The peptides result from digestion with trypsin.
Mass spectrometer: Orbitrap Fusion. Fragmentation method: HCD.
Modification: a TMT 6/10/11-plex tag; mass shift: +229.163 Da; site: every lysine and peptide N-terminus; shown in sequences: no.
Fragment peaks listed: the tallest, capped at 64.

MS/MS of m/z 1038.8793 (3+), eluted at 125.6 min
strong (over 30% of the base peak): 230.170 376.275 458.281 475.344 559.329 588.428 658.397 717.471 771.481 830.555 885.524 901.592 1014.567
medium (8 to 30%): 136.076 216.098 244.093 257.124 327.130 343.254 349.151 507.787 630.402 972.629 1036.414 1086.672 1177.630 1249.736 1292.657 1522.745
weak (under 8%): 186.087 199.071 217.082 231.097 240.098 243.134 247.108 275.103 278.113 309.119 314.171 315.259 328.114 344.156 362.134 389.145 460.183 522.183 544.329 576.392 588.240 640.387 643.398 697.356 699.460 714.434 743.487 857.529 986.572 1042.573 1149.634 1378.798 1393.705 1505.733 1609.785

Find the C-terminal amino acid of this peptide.
K = lysine.

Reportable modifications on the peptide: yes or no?
No, there is none to report.

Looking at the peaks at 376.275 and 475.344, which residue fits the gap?
The residue matching the gap of 99.069 is valine (V), residue mass 99.068.

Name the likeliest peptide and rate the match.
LDTVLNEYDTESQQYNAALELVK
Certainty: near certain, 99%
Next best: n/a

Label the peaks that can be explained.
376.28 (y1+) | 658.40 (b4+) | 771.48 (b5+) | 1014.57 (b7+) | 475.34 (y2+) | 588.43 (y3+) | 717.47 (y4+) | 230.17 (whole tag) | 830.56 (y5+) | 885.52 (b6+) | 901.59 (y6+) | 559.33 (b3+) | 458.28 (b2+) | 1292.66 (b9+) | 136.08 (imm. Y) | 1086.67 (y8+) | 1177.63 (b8+) | 972.63 (y7+) | 216.10 (int SQ) | 1249.74 (y9+) | 630.40 (a4+) | 343.25 (b1+) | 1522.75 (b11+) | 257.12 (int QQ) | 244.09 (int NE) | 349.15 (int YNA) | 1393.71 (b10+) | 344.16 (int SQQ) | 699.46 (y4-H2O+) | 278.11 (int YN) | 986.57 (a7+) | 199.07 (int DT-H2O) | 217.08 (int DT) | 231.10 (int TE) | 640.39 (b4-H2O+) | 243.13 (int LE) | 1149.63 (a8+) | 1505.73 (b11-NH3+) | 743.49 (a5+) | 857.53 (a6+) | 315.26 (a1+) | 314.17 (int ALE) | 186.09 (int NA) | 1609.79 (b12+) | 522.18 (int NEYD)

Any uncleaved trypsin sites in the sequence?
None were missed.

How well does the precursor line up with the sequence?
Error -0.4 ppm vs. calculated m/z 1038.8798.

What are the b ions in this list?
b1, b2, b3, b4, b5, b6, b7, b8, b9, b10, b11 and b12.